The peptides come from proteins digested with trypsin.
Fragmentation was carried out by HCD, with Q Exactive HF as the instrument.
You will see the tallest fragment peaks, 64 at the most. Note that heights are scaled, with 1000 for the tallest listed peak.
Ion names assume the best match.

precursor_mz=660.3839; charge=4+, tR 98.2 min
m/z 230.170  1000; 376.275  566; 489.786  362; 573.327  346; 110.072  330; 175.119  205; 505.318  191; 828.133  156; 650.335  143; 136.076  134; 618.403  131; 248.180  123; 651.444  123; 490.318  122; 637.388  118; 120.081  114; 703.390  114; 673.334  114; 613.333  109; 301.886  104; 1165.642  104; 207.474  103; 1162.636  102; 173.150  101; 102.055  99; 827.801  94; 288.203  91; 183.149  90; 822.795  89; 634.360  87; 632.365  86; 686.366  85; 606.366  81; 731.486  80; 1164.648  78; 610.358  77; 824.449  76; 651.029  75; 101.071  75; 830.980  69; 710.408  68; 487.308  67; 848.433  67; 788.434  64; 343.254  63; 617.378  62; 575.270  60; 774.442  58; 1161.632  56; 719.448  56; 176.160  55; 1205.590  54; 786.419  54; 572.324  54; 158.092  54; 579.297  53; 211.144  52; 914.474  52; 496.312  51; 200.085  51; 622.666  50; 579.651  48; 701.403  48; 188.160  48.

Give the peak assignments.
376.275: y(1) +K[+229.1629], 505.318: y(2) +E, 634.360: y(3) +E, 496.312: y(4)^2 +K[+229.1629], 617.378: y(6)^2 +LE, 710.408: y(8)^2 +GE, 774.442: y(9)^2 +Q, 830.980: y(10)^2 +L, 489.786: b(4)^2, 610.358: b(6)^2 +LQ, 703.390: b(8)^2 +GE, 824.449: b(10)^2 +LE, 487.308: y(2)-H2O, 701.403: y(8)-H2O^2, 101.071: Q immonium, 102.055: E immonium, 120.081: F immonium, 230.170: tag ion

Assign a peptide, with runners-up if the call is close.
[+229.1629]-FK[+229.1629]EDLQGELEK[+229.1629]EEK[+229.1629]
Probability correct: 0.99

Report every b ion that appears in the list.
b4, b6, b8 and b10.

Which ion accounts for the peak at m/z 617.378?
m/z 617.378 represents y(6)^2, namely the last 6 residues (LEKEEK), charge 2+.